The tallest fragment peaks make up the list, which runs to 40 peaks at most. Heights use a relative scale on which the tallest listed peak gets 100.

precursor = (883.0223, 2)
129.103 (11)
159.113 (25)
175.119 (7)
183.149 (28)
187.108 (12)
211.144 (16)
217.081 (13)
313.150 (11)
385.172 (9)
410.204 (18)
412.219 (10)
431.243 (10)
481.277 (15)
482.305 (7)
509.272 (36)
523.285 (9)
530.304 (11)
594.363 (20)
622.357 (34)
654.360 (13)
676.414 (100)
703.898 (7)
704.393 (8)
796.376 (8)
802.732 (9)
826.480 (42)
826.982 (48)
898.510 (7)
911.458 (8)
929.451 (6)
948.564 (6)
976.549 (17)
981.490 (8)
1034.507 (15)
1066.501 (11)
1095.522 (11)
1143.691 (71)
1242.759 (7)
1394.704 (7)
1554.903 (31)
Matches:
* LPPSGAVPVTGIPPHVVK, probability 90%
PTMs: none
Chemical formula: C83H137N21O21
Calculated monoisotopic mass: 1764.0298 Da
Error: +0.1 ppm
Explained intensity: 71%
Cleavages seen: 7 of 17
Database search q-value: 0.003
From protein: Ras GTPase-activating protein-binding protein 1 (G3BP1, Q13283)
Residues: 259-276
Peptide ends: one end was not made by the enzyme
Stretches of unproven order: P3-A6, P8-G11, H15-K18
Peaks accounted for:
129.103	y1-H2O+
183.149	a2+
211.144	b2+
313.150	int PSGA
410.204	int PPSGA
412.219	int PSGAV
431.243	int PPHV
482.305	y4+
509.272	int PPSGAV
523.285	b6+
594.363	a7+
622.357	b7+
676.414	y6+
826.480	y17++
826.982	y17++ isotope
976.549	b11+
1143.691	y11+
1242.759	y12+
1554.903	y16+

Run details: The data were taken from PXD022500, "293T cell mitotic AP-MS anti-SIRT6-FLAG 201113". Organism of origin: Homo sapiens. Sample conditions: strain: HEK293T; material: cells; treatment: paclitaxel (mitotic arrest); time: mitosis; medium: DMEM with 10% fetal bovine serum; extract: anti-FLAG immunoprecipitation, in-gel digest. Digest: trypsin. Data were collected with HCD fragmentation on Q Exactive HF.